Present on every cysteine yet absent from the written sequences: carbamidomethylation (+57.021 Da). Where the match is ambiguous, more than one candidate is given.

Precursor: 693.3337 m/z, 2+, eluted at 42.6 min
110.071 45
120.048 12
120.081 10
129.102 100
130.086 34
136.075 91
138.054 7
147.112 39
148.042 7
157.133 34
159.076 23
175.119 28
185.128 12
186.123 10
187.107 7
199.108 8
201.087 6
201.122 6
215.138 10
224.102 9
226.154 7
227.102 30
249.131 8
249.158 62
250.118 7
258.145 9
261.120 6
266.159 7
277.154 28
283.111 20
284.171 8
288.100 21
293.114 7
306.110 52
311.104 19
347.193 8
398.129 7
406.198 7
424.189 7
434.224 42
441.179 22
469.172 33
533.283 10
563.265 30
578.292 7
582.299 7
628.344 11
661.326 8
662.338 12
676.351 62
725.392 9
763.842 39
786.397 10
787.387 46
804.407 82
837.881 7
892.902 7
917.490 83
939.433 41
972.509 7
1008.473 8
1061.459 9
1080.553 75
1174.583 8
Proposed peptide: ASM(ox)YIQLESAEK, probability 99%
PTMs: oxidation on M3
Molecular formula: C59H96N14O22S
Theoretical neutral mass: 1384.6544 Da
Precursor mass error: -1.1 ppm
Matched intensity: 67%
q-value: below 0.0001
Protein match: Mitochondrial import receptor subunit TOM70 (100121167, A0A7M7G5D9)
Neutral mass: 1384.653 Da
Order taken from the database: A1-S2, A10-E11
Peak identities:
- y1-H2O, 129.10
- Imm-Y, 136.08
- y8, 917.49
- y7, 804.41
- y9, 1080.55
- YI-CO internal, 249.16
- y6, 676.35
- b3, 306.11
- y7-NH3, 787.39
- y4, 434.22
- y1, 147.11
- y1-NH3, 130.09
- b4, 469.17
- y5, 563.27
- YI internal, 277.15
- b2, 159.08
- a4, 441.18
- b3-H2O, 288.10
- M(ox)Y-CO internal, 283.11
- M(ox)Y internal, 311.10
- y7-H2O, 786.40
- y2-H2O, 258.15
- y3, 347.19
- M(ox)YI internal, 424.19
- AE internal, 201.09

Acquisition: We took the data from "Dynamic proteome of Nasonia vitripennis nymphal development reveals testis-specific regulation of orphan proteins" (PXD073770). Sample: Nasonia vitripennis. The protease here was trypsin. Instrument = Q Exactive HF.